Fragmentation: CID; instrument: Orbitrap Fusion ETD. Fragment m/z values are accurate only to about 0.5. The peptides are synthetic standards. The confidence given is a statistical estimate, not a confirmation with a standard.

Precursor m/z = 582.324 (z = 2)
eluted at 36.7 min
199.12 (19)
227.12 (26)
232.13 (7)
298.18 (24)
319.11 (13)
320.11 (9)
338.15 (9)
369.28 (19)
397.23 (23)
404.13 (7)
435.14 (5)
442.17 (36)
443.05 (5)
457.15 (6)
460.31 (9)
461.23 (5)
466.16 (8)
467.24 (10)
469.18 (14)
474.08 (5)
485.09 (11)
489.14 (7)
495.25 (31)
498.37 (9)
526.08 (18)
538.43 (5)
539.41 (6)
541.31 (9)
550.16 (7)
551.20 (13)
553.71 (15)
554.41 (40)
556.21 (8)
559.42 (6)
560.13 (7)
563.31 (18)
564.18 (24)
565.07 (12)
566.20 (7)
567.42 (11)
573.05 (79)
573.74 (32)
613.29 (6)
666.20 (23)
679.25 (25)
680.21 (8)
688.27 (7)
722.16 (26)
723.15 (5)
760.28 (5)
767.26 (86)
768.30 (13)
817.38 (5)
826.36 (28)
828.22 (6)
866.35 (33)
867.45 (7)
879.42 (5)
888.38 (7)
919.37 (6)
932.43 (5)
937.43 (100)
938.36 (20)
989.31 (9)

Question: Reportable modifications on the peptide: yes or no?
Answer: No, none.

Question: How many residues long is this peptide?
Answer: Residue count: 10.

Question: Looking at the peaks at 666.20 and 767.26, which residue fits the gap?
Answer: Observed difference: 101.06. Matching residue: threonine (T). Residue mass: 101.05.

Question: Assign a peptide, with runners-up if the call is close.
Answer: LIAVTDFQTR
Chance of being right: 99%

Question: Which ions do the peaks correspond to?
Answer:
  937.43 y8
  767.26 y6
  573.05 precursor-H2O++
  866.35 y7
  227.12 b2
  298.18 b3
  397.23 b4
  666.20 y5
  938.36 y8 iso1
  199.12 a2
  369.28 a4
  469.18 y8++
  768.30 y6 iso1
  551.20 y4
  460.31 y8-H2O++
  498.37 b5
  888.38 b8
  404.13 y3
  867.45 y7 iso1
  919.37 y8-H2O
  613.29 b6
  760.28 b7

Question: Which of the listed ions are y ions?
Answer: y3, y4, y5, y6, y7 and y8.

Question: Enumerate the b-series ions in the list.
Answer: b2, b3, b4, b5, b6, b7 and b8.